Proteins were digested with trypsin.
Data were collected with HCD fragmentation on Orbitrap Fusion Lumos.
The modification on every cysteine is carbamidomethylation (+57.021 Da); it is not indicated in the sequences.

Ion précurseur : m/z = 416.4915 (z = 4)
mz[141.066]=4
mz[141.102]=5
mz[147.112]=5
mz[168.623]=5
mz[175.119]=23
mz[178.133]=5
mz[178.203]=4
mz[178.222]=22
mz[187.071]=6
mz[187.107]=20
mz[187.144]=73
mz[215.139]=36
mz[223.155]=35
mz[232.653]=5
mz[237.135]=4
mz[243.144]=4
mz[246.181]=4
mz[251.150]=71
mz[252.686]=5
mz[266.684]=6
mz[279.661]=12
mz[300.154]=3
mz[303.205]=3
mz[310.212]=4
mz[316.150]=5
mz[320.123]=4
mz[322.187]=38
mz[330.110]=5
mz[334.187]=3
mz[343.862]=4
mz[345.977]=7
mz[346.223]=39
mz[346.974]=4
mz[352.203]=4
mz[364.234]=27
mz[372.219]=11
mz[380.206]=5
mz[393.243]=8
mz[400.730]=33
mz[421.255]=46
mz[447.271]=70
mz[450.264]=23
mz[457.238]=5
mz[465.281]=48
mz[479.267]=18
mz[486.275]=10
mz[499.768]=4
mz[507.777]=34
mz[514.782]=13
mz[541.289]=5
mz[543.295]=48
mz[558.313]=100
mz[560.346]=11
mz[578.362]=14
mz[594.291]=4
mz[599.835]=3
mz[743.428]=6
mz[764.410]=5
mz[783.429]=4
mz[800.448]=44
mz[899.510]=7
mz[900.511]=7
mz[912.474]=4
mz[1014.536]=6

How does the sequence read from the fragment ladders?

Neutral mass 1661.937 Da (precursor m/z 416.4915, 4+).

Reading the y ions from the C-terminus, with water plus a proton (19.018) as the start:
y1 175.119: +156.101 = R
y2 322.187: +147.068 = F
y3 421.255: +99.068 = V
y4 558.313: +137.058 = H
y? 800.448: +242.135 = a mass that would fit E + L/I, or K + N
End of the y ladder to MH+: 862.50 = unidentified residues

b series, reading in from the N-terminus, initial value a proton (1.007):
b2 251.150: +250.143 = a mass that would fit H + L/I
b3 364.234: +113.084 = L/I
b4 465.281: +101.047 = T
b5 578.362: +113.081 = L/I

From b 578.362, y 800.448 and the neutral mass: 285.14 = a mass that would fit E + R, or V + W

These steps get as far as [gap 250.143]LTL[gap 285.14][gap 242.135]HVFR, leaving the gaps open. Mass does not tell L from I, so L stands for either.

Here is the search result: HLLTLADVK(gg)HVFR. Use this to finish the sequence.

250.143 = HL (calculated 250.143)
285.14 = ADV (calculated 285.132)
242.135 = K(gg) (calculated 242.138)
Calculated mass 1661.937 Da; observed 1661.937 Da.

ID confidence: 0.99
Explained peaks: y1 (175.119), y2 (322.187), y3 (421.255), y4 (558.313), y4 2+ (279.661), y5 (800.448), y5 2+ (400.730), y6 2+ (450.264), y7 2+ (507.777), y8 2+ (543.295), y9 2+ (599.835), b2 (251.150), b3 (364.234), b4 (465.281), b5 (578.362), y4-NH3 (541.289), y5-NH3 (783.429), b3-H2O (346.223), b4-H2O (447.271), a2 (223.155), int(AD) (187.071), int(LT-CO) (187.144), int(LT) (215.139), int(HV) (237.135), int(LAD) (300.154), int(K(gg)H) (380.206), int(DVK(gg)) (457.238)